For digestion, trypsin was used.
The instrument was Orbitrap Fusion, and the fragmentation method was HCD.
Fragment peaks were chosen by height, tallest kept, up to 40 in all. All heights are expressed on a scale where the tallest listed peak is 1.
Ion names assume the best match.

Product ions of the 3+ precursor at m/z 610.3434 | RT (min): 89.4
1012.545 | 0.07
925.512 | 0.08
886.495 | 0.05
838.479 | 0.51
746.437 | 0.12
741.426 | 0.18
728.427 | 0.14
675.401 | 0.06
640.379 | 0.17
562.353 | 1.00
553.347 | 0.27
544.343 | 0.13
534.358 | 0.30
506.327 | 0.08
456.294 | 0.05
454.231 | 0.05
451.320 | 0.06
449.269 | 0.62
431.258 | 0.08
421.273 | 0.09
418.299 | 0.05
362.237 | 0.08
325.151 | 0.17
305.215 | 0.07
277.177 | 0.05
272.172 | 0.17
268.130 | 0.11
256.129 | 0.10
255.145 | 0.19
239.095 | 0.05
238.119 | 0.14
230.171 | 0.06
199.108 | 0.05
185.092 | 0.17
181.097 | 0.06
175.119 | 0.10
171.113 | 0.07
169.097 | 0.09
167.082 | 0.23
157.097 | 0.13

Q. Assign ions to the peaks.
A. 157.097 = int(PS-CO), 167.082 = int(PS-H2O), 169.097 = int(PA), 171.113 = int(PT-CO), 175.119 = y1, 181.097 = int(PT-H2O), 185.092 = int(PS), 199.108 = int(PT), 238.119 = int(PSA-H2O), 255.145 = y2-NH3, 256.129 = int(PSA), 272.172 = y2, 277.177 = y5(2+), 305.215 = tag ion, 362.237 = b1, 421.273 = a2, 431.258 = b2-H2O, 449.269 = b2, 454.231 = int(PTSPA), 456.294 = y4, 534.358 = a3, 544.343 = b3-H2O, 553.347 = y5, 562.353 = b3, 640.379 = y6, 728.427 = b5-H2O, 741.426 = y7, 746.437 = b5, 838.479 = y8, 886.495 = b7-H2O, 925.512 = y9, 1012.545 = y10

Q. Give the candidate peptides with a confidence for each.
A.
* (tmtpro)-GSIPSASSPTSPALPR: high

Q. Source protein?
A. SH3 and multiple ankyrin repeat domains protein 1 (Shank1, Q9WV48), residues 1131 to 1146.

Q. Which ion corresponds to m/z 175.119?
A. mz=175.119; ion=y1; description=the last residue (R), charge 1+